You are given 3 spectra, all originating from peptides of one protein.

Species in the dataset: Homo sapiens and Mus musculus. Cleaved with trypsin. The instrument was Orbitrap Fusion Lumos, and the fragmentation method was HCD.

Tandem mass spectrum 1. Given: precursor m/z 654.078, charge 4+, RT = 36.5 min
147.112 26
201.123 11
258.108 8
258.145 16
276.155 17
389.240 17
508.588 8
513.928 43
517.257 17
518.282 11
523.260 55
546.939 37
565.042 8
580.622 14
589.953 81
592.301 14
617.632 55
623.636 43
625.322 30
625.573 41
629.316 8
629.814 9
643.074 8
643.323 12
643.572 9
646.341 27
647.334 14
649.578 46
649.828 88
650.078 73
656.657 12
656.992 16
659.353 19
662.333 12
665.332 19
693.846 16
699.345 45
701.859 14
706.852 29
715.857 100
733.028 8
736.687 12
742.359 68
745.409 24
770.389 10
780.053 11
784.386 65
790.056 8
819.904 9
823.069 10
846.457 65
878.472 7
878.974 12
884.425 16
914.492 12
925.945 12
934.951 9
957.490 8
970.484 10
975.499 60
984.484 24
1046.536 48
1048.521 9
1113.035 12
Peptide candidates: {"DLERSMRELQATHAETVQELEK": 0.99}
Matched peaks: 147.112 (y1+); 201.123 (a2+); 258.108 (int. QE); 258.145 (y2-H2O+); 276.155 (y2+); 389.240 (y3+); 518.282 (y4+); 523.260 (b13+++); 546.939 (b14+++); 589.953 (b15+++); 592.301 (y10++); 623.636 (b16+++); 625.322 (y21++++); 625.573 (y21++++ iso1); 629.316 (y5-NH3+); 629.814 (b10++); 646.341 (y5+); 649.578 (prec-H2O++++); 649.828 (prec-NH3++++); 650.078 (prec-NH3++++ iso1); 656.657 (b17+++); 656.992 (b17+++ iso1); 665.332 (b11++); 699.345 (b18+++); 706.852 (b12-H2O++); 715.857 (b12++); 745.409 (y6+); 780.053 (b20+++); 784.386 (b13++); 819.904 (b14++); 823.069 (b21+++); 846.457 (y7+); 884.425 (b15++); 925.945 (b16-H2O++); 934.951 (b16++); 957.490 (y8-H2O+); 975.499 (y8+); 984.484 (b17++); 1046.536 (y9+); 1048.521 (b18++); 1113.035 (b19++)

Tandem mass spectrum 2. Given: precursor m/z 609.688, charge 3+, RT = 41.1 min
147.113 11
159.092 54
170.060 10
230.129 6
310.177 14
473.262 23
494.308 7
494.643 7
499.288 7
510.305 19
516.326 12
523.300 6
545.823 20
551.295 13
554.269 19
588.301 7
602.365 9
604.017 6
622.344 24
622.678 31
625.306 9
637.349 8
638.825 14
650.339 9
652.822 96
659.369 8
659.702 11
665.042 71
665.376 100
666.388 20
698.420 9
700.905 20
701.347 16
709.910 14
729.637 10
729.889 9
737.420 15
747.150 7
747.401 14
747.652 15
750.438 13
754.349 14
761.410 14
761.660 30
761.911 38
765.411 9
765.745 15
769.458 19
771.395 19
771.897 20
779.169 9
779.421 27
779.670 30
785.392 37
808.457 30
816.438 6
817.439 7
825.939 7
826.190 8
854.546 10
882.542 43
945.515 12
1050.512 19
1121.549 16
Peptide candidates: {"LRVTVEALHALQSVYK": 0.99}
Matched peaks: 147.113 (y1+); 310.177 (y2+); 473.262 (y8++); 510.305 (b9++); 545.823 (b10++); 602.365 (b11++); 604.017 (prec-NH3+++); 666.388 (b12++); 698.420 (b6+); 700.905 (b13-H2O++); 709.910 (b13++); 737.420 (y6+); 750.438 (b14-H2O++); 769.458 (b7+); 808.457 (y7+); 854.546 (a8+); 882.542 (b8+); 945.515 (y8+)

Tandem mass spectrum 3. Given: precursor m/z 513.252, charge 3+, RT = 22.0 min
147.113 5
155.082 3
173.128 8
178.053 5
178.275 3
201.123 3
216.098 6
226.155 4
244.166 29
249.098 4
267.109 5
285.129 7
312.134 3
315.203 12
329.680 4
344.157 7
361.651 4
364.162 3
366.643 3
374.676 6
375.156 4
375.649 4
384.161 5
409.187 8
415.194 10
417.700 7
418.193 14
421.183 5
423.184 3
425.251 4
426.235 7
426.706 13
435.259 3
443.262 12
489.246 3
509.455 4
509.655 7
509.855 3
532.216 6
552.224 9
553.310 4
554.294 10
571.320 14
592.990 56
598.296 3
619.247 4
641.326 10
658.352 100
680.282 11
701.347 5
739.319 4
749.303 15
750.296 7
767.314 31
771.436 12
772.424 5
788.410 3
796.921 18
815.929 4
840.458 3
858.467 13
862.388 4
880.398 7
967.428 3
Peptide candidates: {"GPEHMQSLSQQAPK": 0.99}
Matched peaks: 147.113 (y1+); 155.082 (b2+); 173.128 (int. SL-CO); 201.123 (int. SL); 216.098 (int. QS); 226.155 (y2-H2O+); 244.166 (y2+); 249.098 (int. EH-H2O); 267.109 (int. EH); 315.203 (y3+); 329.680 (y6++); 344.157 (int. SQQ); 364.162 (int. PEH); 375.156 (b7-H2O++); 375.649 (b7-NH3++); 384.161 (b7++); 415.194 (int. SQQA); 421.183 (b4+); 425.251 (y4-H2O+); 426.235 (y4-NH3+); 443.262 (y4+); 552.224 (b5+); 554.294 (y5-NH3+); 571.320 (y5+); 641.326 (y6-NH3+); 658.352 (y6+); 680.282 (b6+); 739.319 (a7+); 749.303 (b7-H2O+); 767.314 (b7+); 771.436 (y7+); 840.458 (y8-H2O+); 858.467 (y8+); 862.388 (b8-H2O+); 880.398 (b8+); 967.428 (b9+)

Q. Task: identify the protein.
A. Protein fantom (RPGRIP1L, Q68CZ1, Homo sapiens).

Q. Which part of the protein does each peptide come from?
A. DLERSMRELQATHAETVQELEK (490-511), GPEHMQSLSQQAPK (762-775), LRVTVEALHALQSVYK (1292-1307).

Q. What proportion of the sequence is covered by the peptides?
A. covered=52; length=1315 residues; coverage=4%